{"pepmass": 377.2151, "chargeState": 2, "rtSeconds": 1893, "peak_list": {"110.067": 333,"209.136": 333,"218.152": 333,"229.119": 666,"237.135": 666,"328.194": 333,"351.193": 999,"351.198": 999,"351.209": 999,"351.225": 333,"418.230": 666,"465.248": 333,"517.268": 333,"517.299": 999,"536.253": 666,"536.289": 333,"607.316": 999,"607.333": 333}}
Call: HVVEAAK
Certainty: near certain
Also possible: none found
Formula: C33H56N10O10
Precursor error: -3.2 ppm
Explained intensity: 50%
Cleavages seen: 5 of 6
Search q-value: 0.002
Taxon: Chlamydomonas reinhardtii
Peptide ends: one end was not made by the enzyme
Residues the ladder does not order: H1-V2
Assigned peaks:
- 209.136: a(2)+
- 218.152: y(2)+
- 229.119: int(VE)
- 237.135: b(2)+
- 418.230: y(4)+
- 465.248: b(4)+
- 517.299: y(5)+
- 536.289: b(5)+
- 607.316: b(6)+

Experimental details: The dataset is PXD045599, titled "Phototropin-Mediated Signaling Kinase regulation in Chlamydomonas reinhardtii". Organism of origin: Chlamydomonas reinhardtii. Protease: trypsin. MS/MS acquired on TripleTOF 5600.